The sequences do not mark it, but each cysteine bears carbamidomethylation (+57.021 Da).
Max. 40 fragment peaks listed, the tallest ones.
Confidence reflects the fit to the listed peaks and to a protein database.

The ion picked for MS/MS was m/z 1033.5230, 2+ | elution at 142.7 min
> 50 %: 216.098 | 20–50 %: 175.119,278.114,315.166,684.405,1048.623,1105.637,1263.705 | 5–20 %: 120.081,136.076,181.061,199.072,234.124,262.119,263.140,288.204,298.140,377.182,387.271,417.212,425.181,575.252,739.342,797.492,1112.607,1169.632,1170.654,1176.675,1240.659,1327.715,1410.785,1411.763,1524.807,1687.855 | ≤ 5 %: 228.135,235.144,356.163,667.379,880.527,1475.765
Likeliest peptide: SQVYNFSAGPAM[+15.9949]LPAEVLR (confidence 0.99)
Modified residues: oxidation on M12
Intensity explained: 85%
Bond coverage: 11 of 18
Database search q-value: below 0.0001
Protein's organism: Proteus mirabilis
Measured neutral mass: 2065.031 Da
Residues the ladder does not order: S1-Q2, Y4-F6, P10-M12, P14-E16
Fragment annotation: 216.098 -> b2+, 684.405 -> y6+, 315.166 -> b3+, 1105.637 -> y11-CH4SO+, 1263.705 -> y13-CH4SO+, 175.119 -> y1+, 278.114 -> int YN, 1176.675 -> y12-CH4SO+, 136.076 -> imm(Y), 1169.632 -> y11+, 797.492 -> y7+, 387.271 -> y3+, 1327.715 -> y13+, 377.182 -> int VYN, 262.119 -> int NF, 288.204 -> y2+, 234.124 -> int NF-CO, 1112.607 -> y10+, 120.081 -> imm(F), 739.342 -> b6+, 298.140 -> b3-NH3+, 199.072 -> b2-NH3+, 1240.659 -> y12+, 575.252 -> b5-NH3+, 425.181 -> int YNF, 263.140 -> int VY, 235.144 -> int VY-CO, 228.135 -> int QV, 880.527 -> y8-CH4SO+, 667.379 -> y6-NH3+

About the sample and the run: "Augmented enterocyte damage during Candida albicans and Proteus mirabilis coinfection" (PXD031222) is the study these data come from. The study's record names Candida albicans and Proteus mirabilis HI4320. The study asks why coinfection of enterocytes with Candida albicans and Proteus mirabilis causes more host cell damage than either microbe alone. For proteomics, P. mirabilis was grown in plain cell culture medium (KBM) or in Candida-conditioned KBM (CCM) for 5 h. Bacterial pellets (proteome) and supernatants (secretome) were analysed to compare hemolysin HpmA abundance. Recorded for this sample: strain: HI4320; medium: KBM cell culture medium; treatment: none (unconditioned medium); time: 5 h. Protease for the digest: trypsin. For these measurements the instrument was Q Exactive HF.